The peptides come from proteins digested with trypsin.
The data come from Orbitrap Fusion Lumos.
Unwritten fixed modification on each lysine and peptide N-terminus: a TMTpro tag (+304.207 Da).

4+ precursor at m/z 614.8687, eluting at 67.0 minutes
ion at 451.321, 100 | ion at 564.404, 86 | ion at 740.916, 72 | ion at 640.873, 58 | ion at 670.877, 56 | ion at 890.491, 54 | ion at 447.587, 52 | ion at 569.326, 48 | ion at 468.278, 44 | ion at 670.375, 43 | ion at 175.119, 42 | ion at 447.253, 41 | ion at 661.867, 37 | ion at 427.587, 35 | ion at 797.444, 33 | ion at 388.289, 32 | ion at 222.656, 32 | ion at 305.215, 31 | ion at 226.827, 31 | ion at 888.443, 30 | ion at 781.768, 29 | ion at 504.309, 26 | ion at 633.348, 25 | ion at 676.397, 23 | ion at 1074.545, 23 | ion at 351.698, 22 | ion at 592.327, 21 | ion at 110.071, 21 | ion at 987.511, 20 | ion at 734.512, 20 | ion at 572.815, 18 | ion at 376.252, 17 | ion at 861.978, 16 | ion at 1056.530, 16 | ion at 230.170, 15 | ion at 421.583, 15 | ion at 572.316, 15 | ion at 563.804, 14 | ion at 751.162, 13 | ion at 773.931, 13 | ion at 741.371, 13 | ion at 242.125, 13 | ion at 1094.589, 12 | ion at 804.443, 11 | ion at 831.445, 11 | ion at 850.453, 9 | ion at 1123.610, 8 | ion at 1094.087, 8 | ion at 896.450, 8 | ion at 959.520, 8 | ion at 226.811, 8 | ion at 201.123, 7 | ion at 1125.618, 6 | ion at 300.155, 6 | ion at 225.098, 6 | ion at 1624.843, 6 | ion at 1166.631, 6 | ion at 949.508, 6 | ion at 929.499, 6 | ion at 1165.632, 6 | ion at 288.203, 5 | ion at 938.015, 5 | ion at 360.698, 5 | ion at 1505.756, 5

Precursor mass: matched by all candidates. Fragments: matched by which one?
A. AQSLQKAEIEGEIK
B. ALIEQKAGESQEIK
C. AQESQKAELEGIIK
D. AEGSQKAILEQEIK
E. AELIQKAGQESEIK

C: AQESQKAELEGIIK. Matches among the b and y ions: 4 for A, 5 for B, 11 for C, 4 for D and 5 for E.

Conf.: 0.99
Matched peaks: 300.155: internal LEG, 305.215: cleaved tag, 376.252: b1+, 451.321: y1+, 504.309: b2+, 564.404: y2+, 633.348: b3+, 640.873: b6++, 676.397: b7++, 734.512: y4+, 740.916: b8++, 861.978: b10++, 890.491: b11++